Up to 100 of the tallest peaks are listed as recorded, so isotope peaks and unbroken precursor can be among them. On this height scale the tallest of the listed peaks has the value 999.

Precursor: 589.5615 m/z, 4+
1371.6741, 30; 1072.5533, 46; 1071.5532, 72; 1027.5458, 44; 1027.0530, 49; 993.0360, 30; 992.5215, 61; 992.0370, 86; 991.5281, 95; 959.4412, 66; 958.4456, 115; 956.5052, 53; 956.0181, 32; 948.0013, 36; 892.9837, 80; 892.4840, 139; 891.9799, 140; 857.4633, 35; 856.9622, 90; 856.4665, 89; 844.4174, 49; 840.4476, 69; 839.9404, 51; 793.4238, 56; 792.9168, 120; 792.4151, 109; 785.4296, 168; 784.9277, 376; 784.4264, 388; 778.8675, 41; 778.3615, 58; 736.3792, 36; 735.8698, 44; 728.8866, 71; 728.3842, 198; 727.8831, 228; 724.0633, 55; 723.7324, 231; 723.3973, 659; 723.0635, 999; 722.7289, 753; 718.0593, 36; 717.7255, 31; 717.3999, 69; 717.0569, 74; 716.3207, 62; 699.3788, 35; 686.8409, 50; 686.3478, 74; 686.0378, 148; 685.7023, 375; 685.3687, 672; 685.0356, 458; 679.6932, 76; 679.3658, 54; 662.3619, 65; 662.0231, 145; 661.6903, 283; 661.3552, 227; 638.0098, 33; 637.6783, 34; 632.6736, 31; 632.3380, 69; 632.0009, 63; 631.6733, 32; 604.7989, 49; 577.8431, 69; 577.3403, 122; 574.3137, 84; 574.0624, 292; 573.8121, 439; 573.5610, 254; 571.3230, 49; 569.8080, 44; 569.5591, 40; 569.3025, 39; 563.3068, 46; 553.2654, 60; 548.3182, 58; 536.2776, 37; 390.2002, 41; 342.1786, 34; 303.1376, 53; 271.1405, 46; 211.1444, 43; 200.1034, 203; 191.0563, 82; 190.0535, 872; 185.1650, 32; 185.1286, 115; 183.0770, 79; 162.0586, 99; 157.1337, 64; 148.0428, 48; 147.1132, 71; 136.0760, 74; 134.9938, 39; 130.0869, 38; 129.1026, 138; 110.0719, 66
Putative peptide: (ac)-M(ox)IAAQAKLVYHLNKYYNEK - 99%
Modified residues: acetylation on the N-terminus and oxidation on M1 | Matched intensity: 76% | Bonds covered: 17 of 18 | Taxon: Homo sapiens | Observed mass: 2354.217 Da
Ion assignments:
m/z 110.0719: Imm-H
m/z 129.1026: y1-H2O
m/z 130.0869: y1-NH3
m/z 136.0760: Imm-Y
m/z 147.1132: y1
m/z 157.1337: internal IA-CO
m/z 162.0586: a1
m/z 185.1286: internal IA
m/z 190.0535: b1
m/z 191.0563: b1 M+1
m/z 200.1034: internal AQ
m/z 271.1405: internal AAQ
m/z 303.1376: b2
m/z 342.1786: internal AAQA
m/z 390.2002: y3
m/z 536.2776: y8++
m/z 553.2654: y4
m/z 573.5610: p-CH4SO++++
m/z 573.8121: p-CH4SO++++ M+1
m/z 574.0624: p-CH4SO++++ M+2
m/z 574.3137: p-CH4SO++++ M+3
m/z 604.7989: y9++
m/z 637.6783: y15+++
m/z 638.0098: y15+++ M+1
m/z 661.3552: y16+++
m/z 661.6903: y16+++ M+1
m/z 662.0231: y16+++ M+2
m/z 662.3619: y16+++ M+3
m/z 685.0356: y17+++
m/z 685.3687: y17+++ M+1
m/z 685.7023: y17+++ M+2
m/z 686.0378: y17+++ M+3
m/z 686.3478: y10++
m/z 699.3788: b12++
m/z 716.3207: y5
m/z 722.7289: y18+++
m/z 723.0635: y18+++ M+1
m/z 723.3973: y18+++ M+2
m/z 723.7324: y18+++ M+3
m/z 735.8698: y11++
m/z 792.4151: y12++
m/z 792.9168: y12++ M+1
m/z 793.4238: y12++ M+2
m/z 844.4174: y6
m/z 856.4665: y13++
m/z 856.9622: y13++ M+1
m/z 857.4633: y13++ M+2
m/z 891.9799: y14++
m/z 892.4840: y14++ M+1
m/z 892.9837: y14++ M+2
m/z 956.0181: y15++
m/z 958.4456: y7
m/z 959.4412: y7 M+1
m/z 991.5281: y16++
m/z 992.0370: y16++ M+1
m/z 1027.0530: y17++
m/z 1027.5458: y17++ M+1
m/z 1071.5532: y8
m/z 1072.5533: y8 M+1
m/z 1371.6741: y10

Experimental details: The sample analysed here came from Homo sapiens. Digestion: trypsin. The fragments were produced by HCD.